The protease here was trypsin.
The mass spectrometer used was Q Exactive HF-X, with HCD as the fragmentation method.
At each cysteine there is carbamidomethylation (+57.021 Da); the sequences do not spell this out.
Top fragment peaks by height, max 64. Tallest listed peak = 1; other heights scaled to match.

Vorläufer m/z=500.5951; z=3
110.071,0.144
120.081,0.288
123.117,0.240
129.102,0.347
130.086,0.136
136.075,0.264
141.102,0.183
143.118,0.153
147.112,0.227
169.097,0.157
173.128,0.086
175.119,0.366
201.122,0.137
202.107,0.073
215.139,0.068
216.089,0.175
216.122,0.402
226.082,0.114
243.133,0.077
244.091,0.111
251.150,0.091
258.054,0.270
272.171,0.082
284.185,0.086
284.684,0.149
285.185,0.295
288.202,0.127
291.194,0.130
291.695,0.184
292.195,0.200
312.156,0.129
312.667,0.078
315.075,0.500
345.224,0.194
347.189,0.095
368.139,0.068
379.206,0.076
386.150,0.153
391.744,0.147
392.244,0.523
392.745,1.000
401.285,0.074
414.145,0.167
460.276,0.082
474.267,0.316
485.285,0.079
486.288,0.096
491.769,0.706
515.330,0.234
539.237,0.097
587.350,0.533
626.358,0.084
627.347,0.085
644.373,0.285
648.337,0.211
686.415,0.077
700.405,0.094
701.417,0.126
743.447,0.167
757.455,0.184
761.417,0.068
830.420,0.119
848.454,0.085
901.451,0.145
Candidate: IHQCISIGMLAEK (0.90)
Modifications: only the fixed ones; Elemental formula: C64H110N18O19S2; Calculated monoisotopic mass: 1498.7636 Da; Mass error: -0.1 ppm; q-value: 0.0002; Neutral mass: 1498.763 Da
Peak labels:
- 147.11: y1
- 347.19: y3
- 460.28: y4
- 648.34: y6
- 761.42: y7
- 848.45: y8
- 251.15: b2
- 379.21: b3
- 539.24: b4
- 129.10: y1-H2O
- 130.09: y1-NH3
- 110.07: Imm-H